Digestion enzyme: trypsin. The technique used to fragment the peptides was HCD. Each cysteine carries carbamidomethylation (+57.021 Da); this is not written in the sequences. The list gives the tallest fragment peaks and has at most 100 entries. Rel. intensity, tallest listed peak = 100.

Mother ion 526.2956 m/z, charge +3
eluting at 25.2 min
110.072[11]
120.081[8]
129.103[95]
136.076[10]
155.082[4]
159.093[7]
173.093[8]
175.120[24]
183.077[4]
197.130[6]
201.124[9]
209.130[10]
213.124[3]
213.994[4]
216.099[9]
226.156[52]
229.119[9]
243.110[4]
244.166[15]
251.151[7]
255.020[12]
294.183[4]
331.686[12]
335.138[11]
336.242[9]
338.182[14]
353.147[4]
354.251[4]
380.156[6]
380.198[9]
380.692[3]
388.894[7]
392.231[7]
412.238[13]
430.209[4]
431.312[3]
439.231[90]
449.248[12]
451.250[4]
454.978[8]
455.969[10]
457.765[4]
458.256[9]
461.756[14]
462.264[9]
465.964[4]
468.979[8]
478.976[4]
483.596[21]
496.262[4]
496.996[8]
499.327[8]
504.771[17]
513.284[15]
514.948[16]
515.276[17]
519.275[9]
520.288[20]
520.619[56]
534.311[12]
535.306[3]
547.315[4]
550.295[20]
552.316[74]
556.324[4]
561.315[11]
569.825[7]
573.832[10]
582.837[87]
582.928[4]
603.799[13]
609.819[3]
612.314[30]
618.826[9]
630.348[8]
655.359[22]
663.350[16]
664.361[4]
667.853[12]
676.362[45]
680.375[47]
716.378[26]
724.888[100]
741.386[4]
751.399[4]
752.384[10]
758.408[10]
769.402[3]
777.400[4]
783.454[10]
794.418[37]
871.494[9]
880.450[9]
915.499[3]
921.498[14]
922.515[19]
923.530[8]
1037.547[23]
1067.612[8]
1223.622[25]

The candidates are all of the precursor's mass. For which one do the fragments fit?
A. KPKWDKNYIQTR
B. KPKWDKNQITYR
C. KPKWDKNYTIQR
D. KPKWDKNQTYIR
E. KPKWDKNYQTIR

B; KPKWDKNQITYR. Looking at matched b and y ions, we get 17 for A, 22 for B, 17 for C, 19 for D and 17 for E.

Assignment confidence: almost certain
Fragment matches: 175.120 y1, 338.182 y2, 439.231 y3, 552.316 y4, 680.375 y5, 794.418 y6, 922.515 y7, 461.756 y7++, 1037.547 y8, 519.275 y8++, 1223.622 y9, 612.314 y9++, 676.362 y10++, 724.888 y11++, 483.596 y11+++, 226.156 b2, 354.251 b3, 655.359 b5, 783.454 b6, 392.231 b6++, 449.248 b7++, 513.284 b8++, 569.825 b9++, 534.311 y4-H2O, 663.350 y5-NH3, 331.686 y5-H2O++, 603.799 y9-NH3++, 667.853 y10-NH3++, 716.378 y11-NH3++, 209.130 b2-NH3, 336.242 b3-H2O, 504.771 b8-NH3++, 561.315 b9-NH3++, 520.288 p-H2O+++, 520.619 p-NH3+++, 243.110 internal NQ, 412.238 internal PKW, 430.209 internal KWD, 769.402 internal PKWDKN, 136.076 immonium Y, 159.093 immonium W